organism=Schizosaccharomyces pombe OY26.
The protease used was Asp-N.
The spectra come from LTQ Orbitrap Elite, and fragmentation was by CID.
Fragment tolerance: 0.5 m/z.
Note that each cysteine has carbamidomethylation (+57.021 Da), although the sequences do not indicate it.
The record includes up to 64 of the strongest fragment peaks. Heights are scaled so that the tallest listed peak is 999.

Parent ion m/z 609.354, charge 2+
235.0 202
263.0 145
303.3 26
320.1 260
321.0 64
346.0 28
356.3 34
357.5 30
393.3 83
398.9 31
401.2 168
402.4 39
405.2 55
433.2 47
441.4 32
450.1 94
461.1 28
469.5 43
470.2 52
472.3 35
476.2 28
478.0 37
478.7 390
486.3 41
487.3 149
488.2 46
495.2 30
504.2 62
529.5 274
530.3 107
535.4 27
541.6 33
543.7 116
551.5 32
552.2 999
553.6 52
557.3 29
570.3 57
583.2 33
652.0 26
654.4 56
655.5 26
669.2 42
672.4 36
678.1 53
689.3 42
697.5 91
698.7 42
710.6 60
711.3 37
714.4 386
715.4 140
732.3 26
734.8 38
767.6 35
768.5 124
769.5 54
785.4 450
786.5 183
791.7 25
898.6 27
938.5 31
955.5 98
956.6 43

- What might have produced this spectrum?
  DFGLANAKRIL
Probability correct: 99%

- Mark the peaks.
    552.2 y10^2+
  785.4 y7
  478.7 y9^2+
  714.4 y6
  529.5 y4
  320.1 b3
  235.0 a2
  786.5 y7 isotope
  401.2 y3
  263.0 b2
  715.4 y6 isotope
  768.5 y7-NH3
  955.5 y9 or b9-H2O
  697.5 y6-NH3
  393.3 y7^2+
  504.2 b5
  405.2 a4
  769.5 y7-NH3 isotope
  433.2 b4
  689.3 b7
  402.4 y3 isotope
  938.5 y9-NH3
  476.2 a5
  898.6 y8

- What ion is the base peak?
  The annotation at m/z 552.2 is y10^2+, which stands for the last 10 residues (FGLANAKRIL), charge 2+.

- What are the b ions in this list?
  b2, b3, b4, b5 and b7.